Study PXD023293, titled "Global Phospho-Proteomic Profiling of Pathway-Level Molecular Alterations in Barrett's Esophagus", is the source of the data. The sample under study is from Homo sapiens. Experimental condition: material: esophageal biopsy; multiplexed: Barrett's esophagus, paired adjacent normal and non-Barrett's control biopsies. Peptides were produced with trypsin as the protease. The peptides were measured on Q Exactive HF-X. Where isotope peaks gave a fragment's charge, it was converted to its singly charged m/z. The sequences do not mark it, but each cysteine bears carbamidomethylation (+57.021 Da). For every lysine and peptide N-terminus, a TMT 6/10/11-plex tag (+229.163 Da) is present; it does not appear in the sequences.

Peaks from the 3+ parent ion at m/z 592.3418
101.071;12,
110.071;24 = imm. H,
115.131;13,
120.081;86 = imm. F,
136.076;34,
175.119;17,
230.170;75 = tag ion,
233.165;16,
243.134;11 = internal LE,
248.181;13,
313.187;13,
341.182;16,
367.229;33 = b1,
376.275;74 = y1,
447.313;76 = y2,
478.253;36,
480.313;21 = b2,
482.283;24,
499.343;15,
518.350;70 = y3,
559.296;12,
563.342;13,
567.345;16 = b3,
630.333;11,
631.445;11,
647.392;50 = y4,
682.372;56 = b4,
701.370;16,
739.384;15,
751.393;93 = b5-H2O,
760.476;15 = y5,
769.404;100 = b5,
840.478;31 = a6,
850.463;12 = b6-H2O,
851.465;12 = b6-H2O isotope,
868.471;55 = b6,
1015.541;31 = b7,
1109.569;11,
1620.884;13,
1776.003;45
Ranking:
1. HISDSVFLEAAK - 0.99
Molecular formula: C75[13C]8H133N17[15N]2O23
Calculated mass: 1774.0031 Da
Precursor mass error: +0.3 ppm
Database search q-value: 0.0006
Species: Homo sapiens
Neutral mass: 1774.004 Da
Stretches of unproven order: none